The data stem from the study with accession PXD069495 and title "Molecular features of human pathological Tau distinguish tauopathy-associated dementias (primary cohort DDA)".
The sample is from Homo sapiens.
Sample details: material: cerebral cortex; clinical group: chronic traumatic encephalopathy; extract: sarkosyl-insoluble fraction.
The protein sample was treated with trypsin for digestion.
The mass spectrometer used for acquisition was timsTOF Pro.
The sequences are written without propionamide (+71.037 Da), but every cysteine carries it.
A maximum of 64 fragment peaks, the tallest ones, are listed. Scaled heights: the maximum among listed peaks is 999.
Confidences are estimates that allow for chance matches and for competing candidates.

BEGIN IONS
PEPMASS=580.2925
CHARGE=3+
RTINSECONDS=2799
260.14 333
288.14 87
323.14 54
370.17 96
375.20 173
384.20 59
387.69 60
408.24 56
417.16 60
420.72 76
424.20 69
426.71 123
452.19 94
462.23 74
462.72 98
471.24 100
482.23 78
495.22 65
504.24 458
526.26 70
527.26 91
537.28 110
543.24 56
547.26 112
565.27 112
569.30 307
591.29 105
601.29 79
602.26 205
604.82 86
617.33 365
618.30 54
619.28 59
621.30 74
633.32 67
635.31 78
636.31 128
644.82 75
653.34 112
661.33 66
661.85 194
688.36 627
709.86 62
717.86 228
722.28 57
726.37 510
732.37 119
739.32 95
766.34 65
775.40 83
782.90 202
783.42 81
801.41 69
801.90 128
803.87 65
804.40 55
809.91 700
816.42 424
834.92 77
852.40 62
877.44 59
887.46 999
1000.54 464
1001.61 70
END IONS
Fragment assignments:
375.20  y3 +AER
504.24  y4 +E
617.33  y5 +L
688.36  y6 +A
816.42  y7 +Q
887.46  y8 +A
1000.54  y9 +L
569.30  y10^2 +H
604.82  y11^2 +A
661.85  y12^2 +N
726.37  y13^2 +E
782.90  y14^2 +L
288.14  b2 +CL
602.26  b5 +ENA
739.32  b6 +H
370.17  b6^2
852.40  b7 +L
426.71  b7^2
462.23  b8^2 +A
526.26  b9^2 +Q
653.34  y12-NH3^2
717.86  y13-NH3^2
722.28  b6-NH3
260.14  a2
452.19  internal ENAH
Ranking:
- CLENAHLAQALEAER (confidence 99%)
Modified residues: only the fixed ones
Elemental formula: C72H119N23O25S
Matched intensity: 64%
Bond coverage: 12 of 14
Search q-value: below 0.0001
Neutral mass: 1737.856 Da
Order not shown by the fragments: A13-R15